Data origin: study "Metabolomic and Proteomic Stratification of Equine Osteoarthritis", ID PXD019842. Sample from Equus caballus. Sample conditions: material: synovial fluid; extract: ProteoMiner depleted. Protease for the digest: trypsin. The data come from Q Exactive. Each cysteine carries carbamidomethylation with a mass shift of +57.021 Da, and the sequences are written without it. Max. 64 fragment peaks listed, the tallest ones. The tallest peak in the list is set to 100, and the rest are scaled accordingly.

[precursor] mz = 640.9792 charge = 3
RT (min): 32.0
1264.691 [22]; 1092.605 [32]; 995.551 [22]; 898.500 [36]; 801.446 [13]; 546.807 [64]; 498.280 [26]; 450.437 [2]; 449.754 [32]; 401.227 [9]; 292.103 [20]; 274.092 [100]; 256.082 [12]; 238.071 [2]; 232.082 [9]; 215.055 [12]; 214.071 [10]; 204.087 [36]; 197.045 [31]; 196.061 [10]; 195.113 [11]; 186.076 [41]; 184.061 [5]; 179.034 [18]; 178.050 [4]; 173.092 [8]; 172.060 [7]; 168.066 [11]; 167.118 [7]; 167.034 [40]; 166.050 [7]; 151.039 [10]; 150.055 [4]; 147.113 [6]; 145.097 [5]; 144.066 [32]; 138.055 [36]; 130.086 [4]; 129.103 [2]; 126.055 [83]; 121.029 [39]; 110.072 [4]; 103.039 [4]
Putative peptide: TAPPPPGASQTIK + O-linked sugar of composition HexNAc1Hex1NeuAc1 (+656.228 Da) (site open) [0.90]
Precursor neutral mass: 1919.916 Da
What each peak is:
147.113  y1 +K
801.446  y8
401.227  y8^2
898.500  y9 +P
449.754  y9^2
995.551  y10 +P
498.280  y10^2
1092.605  y11 +P
546.807  y11^2
173.092  b2 +TA
129.103  y1-H2O
130.086  y1-NH3
145.097  a2
138.055  HexNAc fragment oxonium
144.066  HexNAc fragment oxonium
168.066  HexNAc-2H2O oxonium
186.076  HexNAc-H2O oxonium
204.087  HexNAc oxonium
274.092  NeuAc-H2O oxonium
292.103  NeuAc oxonium
1264.691  Y0
167.118  internal PP-CO
195.113  internal PP